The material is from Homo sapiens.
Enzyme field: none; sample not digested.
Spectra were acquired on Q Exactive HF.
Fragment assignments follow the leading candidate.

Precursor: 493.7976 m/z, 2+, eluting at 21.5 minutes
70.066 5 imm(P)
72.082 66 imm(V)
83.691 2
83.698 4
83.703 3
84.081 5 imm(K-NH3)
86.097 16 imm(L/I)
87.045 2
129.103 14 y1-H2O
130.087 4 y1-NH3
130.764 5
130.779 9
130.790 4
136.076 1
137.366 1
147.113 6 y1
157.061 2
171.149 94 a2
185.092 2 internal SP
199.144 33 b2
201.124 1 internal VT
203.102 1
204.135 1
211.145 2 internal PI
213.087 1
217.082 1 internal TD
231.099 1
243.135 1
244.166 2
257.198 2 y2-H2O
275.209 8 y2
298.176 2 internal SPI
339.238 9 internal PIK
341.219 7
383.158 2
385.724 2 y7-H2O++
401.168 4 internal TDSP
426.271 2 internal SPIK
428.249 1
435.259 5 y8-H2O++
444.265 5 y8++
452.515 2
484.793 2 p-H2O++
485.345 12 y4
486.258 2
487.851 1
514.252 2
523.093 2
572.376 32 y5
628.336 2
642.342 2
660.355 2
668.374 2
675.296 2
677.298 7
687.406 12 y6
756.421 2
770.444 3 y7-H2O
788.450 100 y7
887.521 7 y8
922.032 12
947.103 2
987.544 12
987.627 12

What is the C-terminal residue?
Lysine [K].

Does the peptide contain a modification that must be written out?
The answer is no.

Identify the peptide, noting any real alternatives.
VVTDSPIKK
Estimated confidence: confident

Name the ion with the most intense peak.
The ion at m/z 788.450 is y7, corresponding to the last 7 residues (TDSPIKK), charge 1+.

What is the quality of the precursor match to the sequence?
Compared with the calculated m/z (493.7977), the error amounts to -0.2 ppm.